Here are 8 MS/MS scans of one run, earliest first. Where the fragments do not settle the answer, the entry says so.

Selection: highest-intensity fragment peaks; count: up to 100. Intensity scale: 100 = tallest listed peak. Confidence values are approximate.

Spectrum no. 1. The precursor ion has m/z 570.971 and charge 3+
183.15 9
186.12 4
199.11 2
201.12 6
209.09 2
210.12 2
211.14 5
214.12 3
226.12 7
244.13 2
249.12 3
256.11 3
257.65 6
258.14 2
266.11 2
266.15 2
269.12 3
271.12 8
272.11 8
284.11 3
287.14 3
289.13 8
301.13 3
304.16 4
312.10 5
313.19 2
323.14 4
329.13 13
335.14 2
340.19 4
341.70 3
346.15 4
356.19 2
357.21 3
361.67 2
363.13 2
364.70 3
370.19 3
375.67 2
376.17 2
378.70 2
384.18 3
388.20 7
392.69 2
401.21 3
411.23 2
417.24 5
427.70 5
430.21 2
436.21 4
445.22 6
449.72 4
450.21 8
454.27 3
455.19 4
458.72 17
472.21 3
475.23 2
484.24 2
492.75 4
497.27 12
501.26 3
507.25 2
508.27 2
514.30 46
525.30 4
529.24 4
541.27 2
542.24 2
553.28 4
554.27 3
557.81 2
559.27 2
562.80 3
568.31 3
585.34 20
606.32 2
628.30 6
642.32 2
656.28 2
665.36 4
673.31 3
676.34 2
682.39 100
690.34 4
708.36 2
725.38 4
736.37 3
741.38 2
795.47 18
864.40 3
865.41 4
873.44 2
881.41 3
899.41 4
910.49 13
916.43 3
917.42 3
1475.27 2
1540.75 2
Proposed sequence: [Carbamidomethyl]-C[Carbamidomethyl]KVNNKDLPAPIER 0.40; C[Carbamidomethyl]K[Carbamidomethyl]VNNKDLPAPIER 0.20
Peak annotations, assuming the first: internal LP-CO at 183.15, internal VN-CO at 186.12, internal LP at 211.14, internal VN at 214.12, internal KD at 244.13, y4++ at 257.65, internal PAP at 266.15, y2-NH3 at 287.14, y2 at 304.16, b2-NH3 at 329.13, internal PIE at 340.19, y6++ at 341.70, b2 at 346.15, internal KDL at 357.21, b6-NH3++ at 392.69, b6++ at 401.21, internal APIE at 411.23, y3 at 417.24, b3 at 445.22, b7-H2O++ at 449.72, b7-NH3++ at 450.21, internal KDLP at 454.27, b7++ at 458.72, internal NNKD at 472.21, y4-NH3 at 497.27, y4 at 514.30, b4-NH3 at 542.24, b4 at 559.27, y5-NH3 at 568.31, y5 at 585.34, b5-NH3 at 656.28, y6-NH3 at 665.36, b5 at 673.31, y6 at 682.39, y7 at 795.47, b7-NH3 at 899.41, y8 at 910.49, b7 at 916.43

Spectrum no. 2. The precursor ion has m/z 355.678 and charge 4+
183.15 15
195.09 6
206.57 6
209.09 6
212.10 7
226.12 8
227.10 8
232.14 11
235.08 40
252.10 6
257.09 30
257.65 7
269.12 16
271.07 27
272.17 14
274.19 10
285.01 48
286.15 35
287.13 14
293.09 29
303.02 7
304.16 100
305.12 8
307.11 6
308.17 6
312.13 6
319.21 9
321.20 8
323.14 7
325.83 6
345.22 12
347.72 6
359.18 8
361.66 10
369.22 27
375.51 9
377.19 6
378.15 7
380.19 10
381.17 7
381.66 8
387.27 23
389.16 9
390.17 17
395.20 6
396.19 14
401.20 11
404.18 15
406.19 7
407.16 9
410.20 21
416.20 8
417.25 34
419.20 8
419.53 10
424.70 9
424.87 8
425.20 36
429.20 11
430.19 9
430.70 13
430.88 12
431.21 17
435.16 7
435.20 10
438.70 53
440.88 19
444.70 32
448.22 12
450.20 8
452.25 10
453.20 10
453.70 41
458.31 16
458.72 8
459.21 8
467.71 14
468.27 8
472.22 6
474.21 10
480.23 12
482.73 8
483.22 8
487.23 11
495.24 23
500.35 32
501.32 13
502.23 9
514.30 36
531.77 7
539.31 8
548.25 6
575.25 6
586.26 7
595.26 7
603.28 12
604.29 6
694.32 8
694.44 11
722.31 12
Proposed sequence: VNNKDLPSPIER, carrying a calcium ion in place of two protons (+37.947 Da) at an undetermined site 0.90
Peak annotations: y4++ at 257.65, y2-H2O at 286.15, y2-NH3 at 287.13, y2 at 304.16, b5++ at 305.12, b6++ at 361.66, y3 at 417.25, y11+++ at 440.88, b8-H2O++ at 444.70, b8++ at 453.70, y8-NH3++ at 474.21, y8++ at 482.73, b9++ at 502.23, y4 at 514.30, a6 at 694.32, b6 at 722.31

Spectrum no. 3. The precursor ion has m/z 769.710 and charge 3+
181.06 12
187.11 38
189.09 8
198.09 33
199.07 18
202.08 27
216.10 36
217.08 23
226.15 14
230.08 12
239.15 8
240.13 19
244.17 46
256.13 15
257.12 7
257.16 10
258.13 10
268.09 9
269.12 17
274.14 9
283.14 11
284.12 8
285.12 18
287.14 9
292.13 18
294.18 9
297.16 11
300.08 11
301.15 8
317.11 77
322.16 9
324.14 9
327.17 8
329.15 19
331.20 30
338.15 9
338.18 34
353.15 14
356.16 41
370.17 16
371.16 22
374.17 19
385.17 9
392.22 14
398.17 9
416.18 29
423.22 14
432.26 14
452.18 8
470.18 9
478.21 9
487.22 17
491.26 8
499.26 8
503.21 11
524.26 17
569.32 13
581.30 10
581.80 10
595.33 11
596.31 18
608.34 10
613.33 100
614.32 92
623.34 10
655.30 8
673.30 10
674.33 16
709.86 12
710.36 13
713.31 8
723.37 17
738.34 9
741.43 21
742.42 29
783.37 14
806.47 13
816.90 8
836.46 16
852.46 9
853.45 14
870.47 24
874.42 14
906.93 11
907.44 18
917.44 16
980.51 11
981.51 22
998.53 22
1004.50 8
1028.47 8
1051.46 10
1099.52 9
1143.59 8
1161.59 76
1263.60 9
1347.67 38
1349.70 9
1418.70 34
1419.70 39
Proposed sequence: ASQDVSTTVAWYQQ[Deamidated]KPGQSPK 0.60; ASQDVSTTVAWYQQKPGQ[Deamidated]SPK 0.35
Peak annotations, assuming the first: y2-H2O at 226.15, y2 at 244.17, b3-H2O at 269.12, internal PGQ at 283.14, b3 at 287.14, y3 at 331.20, internal PGQS at 370.17, internal WYQ at 478.21, y5-NH3 at 499.26, y10++ at 581.30, y10++ isotope at 581.80, y6-H2O at 595.33, y6-NH3 at 596.31, y6 at 613.33, y11++ at 674.33, y12++ at 709.86, y12++ isotope at 710.36, y7 at 741.43, y8-H2O at 852.46, y8-NH3 at 853.45, y8 at 870.47, y9-H2O at 980.51, y9-NH3 at 981.51, y9 at 998.53, y10-H2O at 1143.59, y10 at 1161.59, y11 at 1347.67, y12 at 1418.70, y12 isotope at 1419.70

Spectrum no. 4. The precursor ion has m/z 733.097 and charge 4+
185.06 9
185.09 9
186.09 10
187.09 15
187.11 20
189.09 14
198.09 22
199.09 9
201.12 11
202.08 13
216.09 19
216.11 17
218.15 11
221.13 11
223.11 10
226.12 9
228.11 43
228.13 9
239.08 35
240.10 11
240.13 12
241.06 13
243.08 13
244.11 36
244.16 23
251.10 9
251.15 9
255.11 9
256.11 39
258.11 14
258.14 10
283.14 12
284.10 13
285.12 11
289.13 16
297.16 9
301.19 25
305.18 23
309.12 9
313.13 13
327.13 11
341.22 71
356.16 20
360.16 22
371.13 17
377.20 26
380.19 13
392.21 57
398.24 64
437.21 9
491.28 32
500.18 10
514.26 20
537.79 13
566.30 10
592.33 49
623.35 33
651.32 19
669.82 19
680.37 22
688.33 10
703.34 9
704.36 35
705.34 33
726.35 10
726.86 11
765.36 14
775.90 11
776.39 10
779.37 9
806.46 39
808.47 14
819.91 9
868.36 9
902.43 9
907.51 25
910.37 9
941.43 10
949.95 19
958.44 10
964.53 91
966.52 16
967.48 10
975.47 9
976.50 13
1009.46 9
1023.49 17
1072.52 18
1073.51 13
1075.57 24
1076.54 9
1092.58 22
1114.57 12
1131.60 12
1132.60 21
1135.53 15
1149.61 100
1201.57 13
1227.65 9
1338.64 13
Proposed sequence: ASQSVSTSSYSYMHWYQQKPGQPPK[Carbamidomethyl] 0.30; ASQSVSTSSYSYMHWYQQK[Carbamidomethyl]PGQPPK 0.10
Peak annotations, assuming the first: y1-NH3 at 187.11, y2 at 301.19, b4-H2O at 356.16, y3 at 398.24, y5-NH3 at 566.30, y6 at 680.37, y12++ at 775.90, y7 at 808.47, y10 at 1227.65

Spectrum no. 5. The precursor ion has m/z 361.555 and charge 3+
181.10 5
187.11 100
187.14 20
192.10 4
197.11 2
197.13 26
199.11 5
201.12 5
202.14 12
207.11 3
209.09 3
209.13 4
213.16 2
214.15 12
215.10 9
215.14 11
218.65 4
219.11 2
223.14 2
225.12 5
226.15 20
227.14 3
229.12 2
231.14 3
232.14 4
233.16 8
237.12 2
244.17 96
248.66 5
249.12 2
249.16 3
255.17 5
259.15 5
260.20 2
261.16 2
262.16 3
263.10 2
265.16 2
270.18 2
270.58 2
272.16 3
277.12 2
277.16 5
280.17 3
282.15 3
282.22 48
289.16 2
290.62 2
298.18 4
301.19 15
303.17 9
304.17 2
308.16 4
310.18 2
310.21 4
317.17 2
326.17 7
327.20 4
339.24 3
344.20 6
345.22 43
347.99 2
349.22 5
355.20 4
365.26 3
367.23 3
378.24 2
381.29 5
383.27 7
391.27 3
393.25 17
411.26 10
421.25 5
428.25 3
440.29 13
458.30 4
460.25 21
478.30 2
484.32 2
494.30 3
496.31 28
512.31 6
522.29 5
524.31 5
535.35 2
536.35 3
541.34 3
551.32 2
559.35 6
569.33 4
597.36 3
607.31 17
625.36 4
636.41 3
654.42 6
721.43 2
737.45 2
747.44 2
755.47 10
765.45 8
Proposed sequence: DVLT[Dehydrated]ITLTPK 0.40; DVLTIT[Dehydrated]LTPK 0.30
Peak annotations, assuming the first: a2 at 187.11, b2 at 215.10, y2-H2O at 226.15, y2-NH3 at 227.14, y2 at 244.17, internal T[Dehydrated]IT-H2O at 280.17, internal T[Dehydrated]IT at 298.18, b3-H2O at 310.18, internal LT[Dehydrated]I at 310.21, y3-H2O at 327.20, y3 at 345.22, y7++ at 378.24, internal LT[Dehydrated]IT at 411.26, y4-H2O at 440.29, y4 at 458.30, y9++ at 484.32, a5 at 496.31, b5 at 524.31, y5-H2O at 541.34, y5 at 559.35, a6 at 597.36, b6 at 625.36, y6-H2O at 654.42, y7-H2O at 737.45, y7 at 755.47

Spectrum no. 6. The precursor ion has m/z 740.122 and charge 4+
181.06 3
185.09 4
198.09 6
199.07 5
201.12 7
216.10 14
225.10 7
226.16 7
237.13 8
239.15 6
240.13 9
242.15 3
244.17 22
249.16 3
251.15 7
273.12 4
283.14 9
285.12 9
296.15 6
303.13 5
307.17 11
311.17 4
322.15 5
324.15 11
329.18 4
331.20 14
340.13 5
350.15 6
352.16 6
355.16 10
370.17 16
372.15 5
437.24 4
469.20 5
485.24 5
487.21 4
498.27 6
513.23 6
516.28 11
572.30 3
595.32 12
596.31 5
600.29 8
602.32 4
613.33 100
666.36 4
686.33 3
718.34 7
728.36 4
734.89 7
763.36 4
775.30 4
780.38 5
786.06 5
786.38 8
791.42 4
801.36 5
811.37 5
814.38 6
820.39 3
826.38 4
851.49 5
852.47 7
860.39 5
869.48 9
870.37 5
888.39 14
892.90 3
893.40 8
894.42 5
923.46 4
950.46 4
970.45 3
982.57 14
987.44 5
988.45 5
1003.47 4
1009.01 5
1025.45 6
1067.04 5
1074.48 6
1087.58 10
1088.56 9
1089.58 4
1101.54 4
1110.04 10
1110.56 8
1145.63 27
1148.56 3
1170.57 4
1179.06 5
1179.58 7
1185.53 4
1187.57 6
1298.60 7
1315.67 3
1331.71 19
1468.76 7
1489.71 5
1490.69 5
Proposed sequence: SSQSLVHSN[Deamidated]GNTYLHWYLQKPGQSPK 0.75; SQSSLVHSN[Deamidated]GNTYLHWYLQKPGQSPK 0.15
Peak annotations, assuming the first: internal SP at 185.09, internal SQ-H2O at 198.09, internal SL at 201.12, internal SQ at 216.10, internal HS at 225.10, y2-H2O at 226.16, internal VH at 237.13, internal LQ at 242.15, y2 at 244.17, internal LH at 251.15, internal GNT at 273.12, internal PGQ at 283.14, b3-H2O at 285.12, internal HW-CO at 296.15, b3 at 303.13, y6++ at 307.17, internal QSL-H2O at 311.17, internal WY-CO at 322.15, internal HW at 324.15, internal QSL at 329.18, y3 at 331.20, internal HSN[Deamidated] at 340.13, internal WY at 350.15, internal PGQS at 370.17, b4-H2O at 372.15, b5-H2O at 485.24, internal HWY at 487.21, y5-H2O at 498.27, y5 at 516.28, y6-H2O at 595.32, y6-NH3 at 596.31, internal YLHW at 600.29, b6 at 602.32, y6 at 613.33, y11++ at 666.36, y12++ at 734.89, y20+++ at 786.06, y20+++ isotope at 786.38, y13++ at 791.42, y8-NH3 at 852.47, y8 at 869.48, y9 at 982.57, b17++ at 988.45, y17++ at 1009.01, y19-NH3++ at 1101.54, y19++ at 1110.04, y10 at 1145.63, y11 at 1331.71, y12 at 1468.76, b14 at 1489.71

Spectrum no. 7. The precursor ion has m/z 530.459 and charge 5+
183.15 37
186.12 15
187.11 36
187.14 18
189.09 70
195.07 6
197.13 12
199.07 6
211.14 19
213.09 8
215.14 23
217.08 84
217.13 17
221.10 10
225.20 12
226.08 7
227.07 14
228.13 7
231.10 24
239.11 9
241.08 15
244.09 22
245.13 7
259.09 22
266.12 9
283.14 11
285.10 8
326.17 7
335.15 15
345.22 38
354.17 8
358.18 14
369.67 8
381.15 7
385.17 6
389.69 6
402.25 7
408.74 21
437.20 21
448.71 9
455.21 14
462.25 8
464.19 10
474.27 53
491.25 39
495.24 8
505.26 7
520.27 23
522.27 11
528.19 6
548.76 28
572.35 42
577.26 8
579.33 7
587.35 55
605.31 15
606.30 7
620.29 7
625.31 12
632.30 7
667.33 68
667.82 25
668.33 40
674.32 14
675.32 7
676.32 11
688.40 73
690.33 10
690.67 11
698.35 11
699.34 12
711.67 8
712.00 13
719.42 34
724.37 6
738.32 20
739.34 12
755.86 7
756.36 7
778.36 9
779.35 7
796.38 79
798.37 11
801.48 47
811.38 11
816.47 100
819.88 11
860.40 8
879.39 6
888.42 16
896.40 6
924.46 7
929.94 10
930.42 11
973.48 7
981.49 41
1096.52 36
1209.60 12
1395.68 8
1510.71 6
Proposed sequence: SVSELPIM[Oxidation]HQDWLNGKEFK[Carboxymethyl]C[Carbamidomethyl]R 0.35
Peak annotations: b2 at 187.11, y2 at 335.15, b4-H2O at 385.17, y8++ at 548.76, y9++ at 605.31, y4 at 668.33, y10++ at 698.35, y16+++ at 711.67, y16+++ isotope at 712.00, y11++ at 755.86, y11++ isotope at 756.36, y5-H2O at 779.35, y12-NH3++ at 811.38, y12++ at 819.88, y13++ at 888.42, y8 at 1096.52, y9 at 1209.60, y10 at 1395.68, y11 at 1510.71

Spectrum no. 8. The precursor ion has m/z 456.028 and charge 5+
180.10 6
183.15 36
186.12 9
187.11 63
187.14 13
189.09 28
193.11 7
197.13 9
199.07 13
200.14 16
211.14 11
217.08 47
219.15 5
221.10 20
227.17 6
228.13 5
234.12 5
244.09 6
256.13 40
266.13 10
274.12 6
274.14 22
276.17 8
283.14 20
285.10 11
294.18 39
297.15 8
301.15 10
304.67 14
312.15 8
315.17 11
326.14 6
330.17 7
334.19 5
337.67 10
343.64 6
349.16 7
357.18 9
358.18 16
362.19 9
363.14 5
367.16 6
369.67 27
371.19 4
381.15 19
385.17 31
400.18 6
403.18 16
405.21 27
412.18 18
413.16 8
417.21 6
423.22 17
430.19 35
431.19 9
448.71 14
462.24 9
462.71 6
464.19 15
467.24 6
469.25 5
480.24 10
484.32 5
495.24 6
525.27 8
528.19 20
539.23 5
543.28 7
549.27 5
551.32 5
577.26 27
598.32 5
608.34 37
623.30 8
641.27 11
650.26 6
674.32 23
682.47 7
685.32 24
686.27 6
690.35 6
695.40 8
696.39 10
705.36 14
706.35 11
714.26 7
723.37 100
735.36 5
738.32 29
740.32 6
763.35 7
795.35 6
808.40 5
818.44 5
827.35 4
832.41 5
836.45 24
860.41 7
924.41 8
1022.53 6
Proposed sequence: SVSELPIM[Oxidation]HQDWLN[Deamidated]GKEFK picked at isotope +1 0.90
Peak annotations: b2 at 187.11, b3-H2O at 256.13, b3 at 274.14, y2-H2O at 276.17, y2 at 294.18, internal GKE-H2O at 297.15, internal N[Deamidated]GK at 301.15, y5++ at 304.67, internal SEL-H2O at 312.15, internal GKE at 315.17, internal SEL at 330.17, internal PIM[Oxidation] at 358.18, y6++ at 362.19, internal HQD at 381.15, b4-H2O at 385.17, b4 at 403.18, y3-H2O at 405.21, internal M[Oxidation]HQ at 413.16, y3 at 423.22, internal N[Deamidated]GKE at 430.19, internal GKEF at 462.24, internal PIM[Oxidation]H at 495.24, internal M[Oxidation]HQD at 528.19, y4 at 551.32, y5 at 608.34, internal PIM[Oxidation]HQ at 623.30, y6-H2O at 705.36, y6-NH3 at 706.35, y6 at 723.37, internal PIM[Oxidation]HQD at 738.32, y7-H2O at 818.44, y7 at 836.45, y8 at 1022.53

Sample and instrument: Proteolytic enzyme: trypsin. Instrument: Q Exactive (fragmentation by HCD).